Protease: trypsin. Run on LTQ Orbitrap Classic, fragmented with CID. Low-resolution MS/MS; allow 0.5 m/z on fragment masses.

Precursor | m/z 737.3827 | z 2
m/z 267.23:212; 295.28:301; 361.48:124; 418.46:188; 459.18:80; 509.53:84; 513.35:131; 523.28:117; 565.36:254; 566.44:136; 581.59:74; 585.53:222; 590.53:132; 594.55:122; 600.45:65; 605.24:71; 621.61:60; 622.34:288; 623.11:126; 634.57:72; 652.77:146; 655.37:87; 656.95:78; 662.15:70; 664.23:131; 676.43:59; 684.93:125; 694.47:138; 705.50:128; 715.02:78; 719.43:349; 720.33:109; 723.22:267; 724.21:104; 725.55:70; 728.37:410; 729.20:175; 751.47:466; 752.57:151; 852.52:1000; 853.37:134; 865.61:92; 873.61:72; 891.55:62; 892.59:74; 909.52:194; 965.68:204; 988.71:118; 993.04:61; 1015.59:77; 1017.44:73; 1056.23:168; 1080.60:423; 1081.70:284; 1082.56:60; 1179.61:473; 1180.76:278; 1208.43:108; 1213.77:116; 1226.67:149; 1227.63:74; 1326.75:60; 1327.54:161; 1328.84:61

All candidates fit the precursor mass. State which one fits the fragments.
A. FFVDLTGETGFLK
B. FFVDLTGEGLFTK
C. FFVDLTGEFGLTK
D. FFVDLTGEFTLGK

The answer is C. Matches among the b and y ions: 16 for A, 17 for B, 20 for C and 18 for D.

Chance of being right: 0.99
Ion assignments:
* 267.23 = a2
* 295.28 = b2
* 418.46 = y4
* 565.36 = y5
* 590.53 = y11++
* 622.34 = b5
* 676.43 = y6-H2O
* 694.47 = y6
* 705.50 = b6-H2O
* 728.37 = p-H2O++
* 751.47 = y7
* 752.57 = y7 isotope
* 852.52 = y8
* 853.37 = y8 isotope
* 891.55 = b8-H2O
* 909.52 = b8
* 965.68 = y9
* 1080.60 = y10
* 1081.70 = y10 isotope
* 1179.61 = y11
* 1180.76 = y11 isotope
* 1226.67 = b11
* 1227.63 = b11 isotope
* 1326.75 = y12